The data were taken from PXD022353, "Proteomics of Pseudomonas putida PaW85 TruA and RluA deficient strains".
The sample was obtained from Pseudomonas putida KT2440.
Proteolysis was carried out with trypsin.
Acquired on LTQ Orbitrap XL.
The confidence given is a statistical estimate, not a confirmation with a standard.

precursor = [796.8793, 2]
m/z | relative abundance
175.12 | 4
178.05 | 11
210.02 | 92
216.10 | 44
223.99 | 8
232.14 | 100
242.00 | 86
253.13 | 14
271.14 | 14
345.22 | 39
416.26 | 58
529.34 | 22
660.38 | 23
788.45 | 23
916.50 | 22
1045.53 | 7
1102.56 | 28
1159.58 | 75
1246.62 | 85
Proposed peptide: GGTMSGGEQQMLAIGR - 0.99
Calculated mass: 1591.7447 Da | Precursor mass error: -0.4 ppm | Matched intensity: 70% | Cleavages seen: 13 of 15 | From protein: High-affinity branched-chain amino acid transport ATP-binding protein (livF-I, Q88NR8)
Matched peaks:
175.12 y1
216.10 b3
232.14 y2
345.22 y3
416.26 y4
529.34 y5
660.38 y6
788.45 y7
916.50 y8
1045.53 y9
1102.56 y10
1159.58 y11
1246.62 y12